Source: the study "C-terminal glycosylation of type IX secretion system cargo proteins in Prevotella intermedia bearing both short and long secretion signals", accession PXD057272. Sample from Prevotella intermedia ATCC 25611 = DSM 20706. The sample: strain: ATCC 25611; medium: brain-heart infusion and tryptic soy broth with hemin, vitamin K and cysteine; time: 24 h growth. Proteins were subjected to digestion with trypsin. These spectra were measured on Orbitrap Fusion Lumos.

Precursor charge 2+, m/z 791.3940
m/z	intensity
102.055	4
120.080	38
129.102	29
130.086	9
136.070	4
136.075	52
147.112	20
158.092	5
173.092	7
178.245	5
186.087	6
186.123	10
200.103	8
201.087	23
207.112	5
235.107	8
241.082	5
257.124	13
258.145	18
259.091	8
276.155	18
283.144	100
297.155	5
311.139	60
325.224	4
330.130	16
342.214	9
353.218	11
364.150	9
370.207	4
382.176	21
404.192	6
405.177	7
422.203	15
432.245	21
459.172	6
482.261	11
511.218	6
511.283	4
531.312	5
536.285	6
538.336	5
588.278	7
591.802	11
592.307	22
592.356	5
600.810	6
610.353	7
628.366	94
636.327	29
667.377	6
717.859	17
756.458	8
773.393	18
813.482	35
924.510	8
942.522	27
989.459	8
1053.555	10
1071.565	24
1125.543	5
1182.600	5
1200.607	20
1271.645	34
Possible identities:
  FYAEEEGKPVGVEK, probability 99%
PTMs: none; Mass error: +0.8 ppm; Backbone bonds with an ion: 12 of 13; From protein: Phosphoglycerate kinase (pgk, A0A2D3L615); Protein's organism: Prevotella intermedia; Order taken from the database: G11-V12
Identified fragments: 102.055 -> E immonium | 120.080 -> F immonium | 129.102 -> y1-H2O | 130.086 -> y1-NH3 | 136.075 -> Y immonium | 147.112 -> y1 | 173.092 -> int(AE-CO) | 186.123 -> int(GK) | 201.087 -> int(AE) | 207.112 -> int(YA-CO) | 235.107 -> int(YA) | 241.082 -> int(EE-H2O) | 258.145 -> y2-H2O | 259.091 -> int(EE) | 276.155 -> y2 | 283.144 -> a2 | 311.139 -> b2 | 325.224 -> int(KPV) | 330.130 -> int(AEE) | 353.218 -> int(PVGV) | 364.150 -> int(YAE) | 382.176 -> b3 | 432.245 -> y4 | 459.172 -> int(AEEE) | 482.261 -> int(PVGVE) | 511.218 -> b4 | 531.312 -> y5 | 536.285 -> y10^2+ | 591.802 -> y11-H2O^2+ | 600.810 -> y11^2+ | 610.353 -> y6-H2O | 628.366 -> y6 | 636.327 -> y12^2+ | 717.859 -> y13^2+ | 756.458 -> y7 | 813.482 -> y8 | 924.510 -> y9-H2O | 942.522 -> y9 | 1053.555 -> y10-H2O | 1071.565 -> y10 | 1182.600 -> y11-H2O | 1200.607 -> y11 | 1271.645 -> y12